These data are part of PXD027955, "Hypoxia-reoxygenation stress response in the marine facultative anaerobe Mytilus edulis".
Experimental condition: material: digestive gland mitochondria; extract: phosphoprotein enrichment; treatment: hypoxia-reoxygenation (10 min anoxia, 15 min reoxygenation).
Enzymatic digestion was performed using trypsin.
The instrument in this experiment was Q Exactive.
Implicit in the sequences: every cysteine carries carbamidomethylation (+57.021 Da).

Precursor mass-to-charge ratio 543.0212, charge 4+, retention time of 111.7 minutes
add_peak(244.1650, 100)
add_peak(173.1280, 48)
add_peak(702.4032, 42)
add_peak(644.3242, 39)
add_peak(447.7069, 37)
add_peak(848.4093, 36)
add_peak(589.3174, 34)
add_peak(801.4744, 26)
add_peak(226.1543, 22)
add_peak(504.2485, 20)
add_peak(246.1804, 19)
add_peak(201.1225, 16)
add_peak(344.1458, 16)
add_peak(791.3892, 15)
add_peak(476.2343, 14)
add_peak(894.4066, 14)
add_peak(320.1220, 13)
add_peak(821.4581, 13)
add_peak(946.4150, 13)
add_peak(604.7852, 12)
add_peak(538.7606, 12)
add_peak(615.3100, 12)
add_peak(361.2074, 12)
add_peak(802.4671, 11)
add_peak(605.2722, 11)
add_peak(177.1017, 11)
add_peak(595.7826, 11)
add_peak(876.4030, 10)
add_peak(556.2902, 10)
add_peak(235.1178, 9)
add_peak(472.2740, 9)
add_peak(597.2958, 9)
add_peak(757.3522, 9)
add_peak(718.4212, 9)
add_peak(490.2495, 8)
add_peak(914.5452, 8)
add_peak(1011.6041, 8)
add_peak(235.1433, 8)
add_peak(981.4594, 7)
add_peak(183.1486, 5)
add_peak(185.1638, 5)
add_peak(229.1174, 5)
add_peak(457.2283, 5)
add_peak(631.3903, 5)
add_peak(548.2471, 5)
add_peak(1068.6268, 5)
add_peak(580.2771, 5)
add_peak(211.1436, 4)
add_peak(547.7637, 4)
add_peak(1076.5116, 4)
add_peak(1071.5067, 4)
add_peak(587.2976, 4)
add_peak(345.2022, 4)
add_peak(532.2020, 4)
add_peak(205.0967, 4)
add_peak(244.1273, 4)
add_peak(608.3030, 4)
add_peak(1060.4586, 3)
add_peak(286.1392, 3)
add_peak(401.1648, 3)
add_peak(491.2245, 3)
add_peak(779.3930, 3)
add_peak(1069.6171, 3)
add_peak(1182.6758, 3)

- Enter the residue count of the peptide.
  Residue count: 20.

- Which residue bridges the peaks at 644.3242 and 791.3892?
  The peaks are 147.0650 apart, matching phenylalanine (F) with residue mass 147.0684.

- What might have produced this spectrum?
  HPKPDFGDLSNLGFGDLDPK
Confidence: 99%
Not ruled out: none

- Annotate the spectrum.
    244.1650 y2
  644.3242 y6
  447.7069 b8 2+
  848.4093 y8
  226.1543 y2-H2O
  504.2485 b9 2+
  344.1458 DLD internal
  791.3892 y7
  894.4066 b8
  320.1220 DFG internal
  604.7852 b11 2+
  538.7606 precursor-NH3 4+
  177.1017 FG-CO internal
  595.7826 b11-H2O 2+
  876.4030 b8-H2O
  235.1178 b2
  472.2740 y4
  229.1174 DL internal
  547.7637 b10 2+
  1076.5116 b10-H2O
  587.2976 y5
  345.2022 b3-H2O
  532.2020 PDFGD internal
  205.0967 FG internal
  286.1392 GDL internal
  401.1648 GDLD internal
Probably mixed in: TVSGVNGPLVILDDVK, 3+, precursor 542.64. Ions: b2 201.1225, y2 246.1804, y3 361.2074, y4 476.2343, y5 589.3174, b7 615.3100, y6 702.4032, y8 914.5452, y9 1011.6041, y10 1068.6268